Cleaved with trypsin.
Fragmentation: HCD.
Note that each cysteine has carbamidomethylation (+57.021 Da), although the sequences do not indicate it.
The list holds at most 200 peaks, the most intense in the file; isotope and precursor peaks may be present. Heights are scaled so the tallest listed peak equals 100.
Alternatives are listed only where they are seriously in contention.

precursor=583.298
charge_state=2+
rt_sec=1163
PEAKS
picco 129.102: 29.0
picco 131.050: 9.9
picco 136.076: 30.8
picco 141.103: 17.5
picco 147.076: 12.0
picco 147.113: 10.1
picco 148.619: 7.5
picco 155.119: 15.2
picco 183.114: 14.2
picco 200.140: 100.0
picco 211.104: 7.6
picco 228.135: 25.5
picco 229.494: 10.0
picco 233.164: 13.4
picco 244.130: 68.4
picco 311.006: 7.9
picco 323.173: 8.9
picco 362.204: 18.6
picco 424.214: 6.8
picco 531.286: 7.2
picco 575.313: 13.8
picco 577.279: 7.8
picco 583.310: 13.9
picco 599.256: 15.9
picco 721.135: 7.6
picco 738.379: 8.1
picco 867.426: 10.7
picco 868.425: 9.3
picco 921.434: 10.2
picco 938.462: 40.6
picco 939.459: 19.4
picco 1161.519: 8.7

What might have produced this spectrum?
{"NIAEYNVNTK": 0.99}

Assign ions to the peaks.
129.102,y1-H2O
136.076,immonium Y
147.113,y1
200.140,a2
228.135,b2
362.204,y3
575.313,y5
738.379,y6
867.426,y7
868.425,y7 13C
921.434,y8-NH3
938.462,y8
939.459,y8 13C

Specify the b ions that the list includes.
b2.